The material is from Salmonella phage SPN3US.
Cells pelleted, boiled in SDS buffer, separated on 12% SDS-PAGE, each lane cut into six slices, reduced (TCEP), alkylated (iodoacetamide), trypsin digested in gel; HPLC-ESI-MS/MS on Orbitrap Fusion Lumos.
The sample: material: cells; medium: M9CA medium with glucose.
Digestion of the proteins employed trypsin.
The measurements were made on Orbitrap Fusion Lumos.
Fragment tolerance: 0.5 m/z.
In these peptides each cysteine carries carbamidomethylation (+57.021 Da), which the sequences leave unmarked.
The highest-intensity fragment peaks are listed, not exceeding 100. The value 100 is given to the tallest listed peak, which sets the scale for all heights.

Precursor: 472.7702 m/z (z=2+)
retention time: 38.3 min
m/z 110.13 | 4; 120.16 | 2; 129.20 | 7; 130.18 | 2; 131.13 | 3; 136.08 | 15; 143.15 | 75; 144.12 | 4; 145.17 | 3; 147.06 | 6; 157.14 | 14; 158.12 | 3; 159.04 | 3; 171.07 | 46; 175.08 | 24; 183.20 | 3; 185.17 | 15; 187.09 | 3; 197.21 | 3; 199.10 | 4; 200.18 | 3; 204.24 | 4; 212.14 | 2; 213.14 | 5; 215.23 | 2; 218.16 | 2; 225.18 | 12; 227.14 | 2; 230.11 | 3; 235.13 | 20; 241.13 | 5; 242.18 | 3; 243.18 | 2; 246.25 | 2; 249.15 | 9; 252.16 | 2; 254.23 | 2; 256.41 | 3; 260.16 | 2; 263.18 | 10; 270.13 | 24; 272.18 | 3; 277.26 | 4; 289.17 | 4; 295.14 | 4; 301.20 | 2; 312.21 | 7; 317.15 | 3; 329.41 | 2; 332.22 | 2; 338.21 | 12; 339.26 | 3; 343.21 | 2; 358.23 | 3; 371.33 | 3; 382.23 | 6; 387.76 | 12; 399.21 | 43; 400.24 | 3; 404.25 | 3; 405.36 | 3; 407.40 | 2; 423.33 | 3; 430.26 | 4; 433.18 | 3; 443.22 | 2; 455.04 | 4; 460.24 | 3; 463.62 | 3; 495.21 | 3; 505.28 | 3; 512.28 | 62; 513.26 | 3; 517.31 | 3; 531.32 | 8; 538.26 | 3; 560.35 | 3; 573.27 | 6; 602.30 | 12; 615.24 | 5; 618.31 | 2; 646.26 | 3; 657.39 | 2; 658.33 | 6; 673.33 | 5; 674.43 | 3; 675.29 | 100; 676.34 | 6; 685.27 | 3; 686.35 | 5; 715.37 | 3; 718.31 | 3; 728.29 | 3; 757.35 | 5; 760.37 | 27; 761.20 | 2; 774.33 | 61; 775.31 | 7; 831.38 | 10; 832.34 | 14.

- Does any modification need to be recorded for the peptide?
  No.

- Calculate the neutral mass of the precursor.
  943.526 Da, from (m/z − 1.00728) × 2.

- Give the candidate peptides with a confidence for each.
  GIVYISHR (0.99)

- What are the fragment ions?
  110.13 [H immonium], 136.08 [Y immonium], 143.15 [a2], 157.14 [y1-H2O], 171.07 [b2], 175.08 [y1], 252.16 [b3-H2O], 270.13 [b3], 295.14 [y2-NH3], 312.21 [y2], 338.21 [y5^2], 387.76 [y6^2], 399.21 [y3], 400.24 [y3 isotope], 433.18 [b4], 495.21 [y4-NH3], 512.28 [y4], 513.26 [y4 isotope], 658.33 [y5-NH3], 675.29 [y5], 676.34 [y5 isotope], 757.35 [y6-NH3], 774.33 [y6], 775.31 [y6 isotope]

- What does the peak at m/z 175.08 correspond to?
  The peak at m/z 175.08 is assigned to y1, which represents the last residue (R), charge 1+.

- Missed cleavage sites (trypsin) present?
  Zero missed sites.